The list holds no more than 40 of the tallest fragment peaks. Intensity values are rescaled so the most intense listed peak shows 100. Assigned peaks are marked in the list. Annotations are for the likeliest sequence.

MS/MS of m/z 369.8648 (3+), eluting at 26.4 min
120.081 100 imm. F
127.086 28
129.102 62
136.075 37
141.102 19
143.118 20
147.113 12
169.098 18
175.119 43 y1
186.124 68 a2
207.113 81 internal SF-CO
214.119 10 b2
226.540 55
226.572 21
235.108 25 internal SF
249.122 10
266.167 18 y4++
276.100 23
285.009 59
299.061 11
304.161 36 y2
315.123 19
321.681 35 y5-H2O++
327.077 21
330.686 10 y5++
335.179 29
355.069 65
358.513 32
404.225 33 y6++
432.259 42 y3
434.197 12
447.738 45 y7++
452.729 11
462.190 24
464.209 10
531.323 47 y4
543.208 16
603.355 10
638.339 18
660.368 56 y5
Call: NVSFEVKER
Assignment confidence: 0.99
Monoisotopic mass: 1106.5720 Da | Precursor error: +0.5 ppm | Matched intensity: 50% | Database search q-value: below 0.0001 | Protein: ATPase component of various ABC-type transport systems with duplicated ATPase domain (Ferpe_0405, H9UAK2) | Neutral mass: 1106.573 Da

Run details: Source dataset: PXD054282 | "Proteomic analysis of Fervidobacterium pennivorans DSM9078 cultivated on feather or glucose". Sample from Fervidobacterium pennivorans DSM 9078. Sample conditions: strain: DSM 9078; genome: CP003260. Cleavage enzyme: trypsin. The peptides were measured on Orbitrap Exploris 480.